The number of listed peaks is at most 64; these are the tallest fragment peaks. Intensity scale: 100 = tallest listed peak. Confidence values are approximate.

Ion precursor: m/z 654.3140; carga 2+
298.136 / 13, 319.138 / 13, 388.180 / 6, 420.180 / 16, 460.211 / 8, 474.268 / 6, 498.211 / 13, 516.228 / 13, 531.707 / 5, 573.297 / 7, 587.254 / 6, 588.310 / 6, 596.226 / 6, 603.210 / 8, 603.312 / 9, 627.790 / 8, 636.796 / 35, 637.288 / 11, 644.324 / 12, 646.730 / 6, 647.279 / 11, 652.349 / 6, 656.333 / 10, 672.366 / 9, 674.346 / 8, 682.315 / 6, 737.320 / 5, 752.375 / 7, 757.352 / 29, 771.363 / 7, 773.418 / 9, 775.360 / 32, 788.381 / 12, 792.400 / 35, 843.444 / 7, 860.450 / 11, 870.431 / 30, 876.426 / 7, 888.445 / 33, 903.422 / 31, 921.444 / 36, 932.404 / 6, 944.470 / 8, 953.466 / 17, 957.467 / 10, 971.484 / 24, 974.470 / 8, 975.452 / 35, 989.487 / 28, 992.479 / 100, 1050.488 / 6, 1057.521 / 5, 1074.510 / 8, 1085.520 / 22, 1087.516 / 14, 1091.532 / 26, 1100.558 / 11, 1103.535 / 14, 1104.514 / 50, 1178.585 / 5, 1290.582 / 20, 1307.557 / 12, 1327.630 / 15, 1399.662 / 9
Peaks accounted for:
y2 +NW: 319.138
y3 +T: 420.180
y6 +KML: 792.400
y7 +E: 921.444
y8 +A: 992.479
y9 +V: 1091.532
y10 +S: 1178.585
b5: 516.228
b6 +K: 644.324
b7 +M: 775.360
b7 2+: 388.180
b8 +L: 888.445
b9 +T: 989.487
b10 +N: 1103.535
y5-NH3: 647.279
y7-H2O: 903.422
y8-H2O: 974.470
y8-NH3: 975.452
y9-NH3: 1074.510
b3-H2O: 298.136
b5-H2O: 498.211
b7-H2O: 757.352
b8-H2O: 870.431
b9-H2O: 971.484
b10-H2O: 1085.520
a8: 860.450
int(KMLT): 474.268
Candidates:
- ESVAEKMLTNW	high
Modifications: none
Elemental formula: C57H90N14O19S
Precursor mass error: -7.1 ppm
Intensity explained: 61%
Cleavages seen: 10 of 10
Observed mass: 1306.613 Da
Order not shown by the fragments: none

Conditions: Organism(s): Homo sapiens. Recorded for this sample: material: pleural effusion cells; clinical group: epithelioid malignant pleural mesothelioma; extract: HLA class I peptides (W6/32 immunoprecipitation). Proteolytic digestion was not part of the sample preparation. Instrument of acquisition: Bruker Daltonics timsTOF series.